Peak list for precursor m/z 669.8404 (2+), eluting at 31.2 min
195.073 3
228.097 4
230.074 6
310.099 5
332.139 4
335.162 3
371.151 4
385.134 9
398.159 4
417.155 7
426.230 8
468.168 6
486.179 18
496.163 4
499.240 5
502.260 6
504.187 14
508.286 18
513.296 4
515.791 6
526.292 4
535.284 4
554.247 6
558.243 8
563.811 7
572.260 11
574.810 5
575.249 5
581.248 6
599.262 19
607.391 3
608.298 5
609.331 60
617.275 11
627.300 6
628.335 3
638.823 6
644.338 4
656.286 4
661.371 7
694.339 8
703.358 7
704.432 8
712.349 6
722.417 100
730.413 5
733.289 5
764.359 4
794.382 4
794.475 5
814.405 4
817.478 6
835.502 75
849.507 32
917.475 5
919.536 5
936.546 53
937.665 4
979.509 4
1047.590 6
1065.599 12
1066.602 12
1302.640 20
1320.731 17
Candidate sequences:
  DGTETIITYAVR (prob. 0.99)
Modifications: none
Molecular formula: C58H95N15O21
Calculated monoisotopic mass: 1337.6827 Da
Bond coverage: 6 of 11
Source protein: Eukaryotic translation initiation factor 3 subunit G (TIF35, A0A9W4UKA0)
Position in protein: 29-40
Organism: Periconia digitata
Precursor neutral mass: 1337.666 Da
Marked peaks:
mz,ion
385.134,b(4)-H2O
486.179,b(5)-H2O
504.187,b(5)
508.286,y(4)
574.810,y(10)-H2O^2
599.262,b(6)-H2O
609.331,y(5)
617.275,b(6)
712.349,b(7)-H2O
722.417,y(6)
835.502,y(7)
936.546,y(8)
1047.590,y(9)-H2O
1065.599,y(9)
1066.602,y(9) 13C

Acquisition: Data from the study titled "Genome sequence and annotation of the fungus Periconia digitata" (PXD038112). The sample derives from Periconia digitata. The sample: strain: Y3 (CNCM I-4278); material: mycelium. The digest was prepared with trypsin. Instrument used: timsTOF Pro.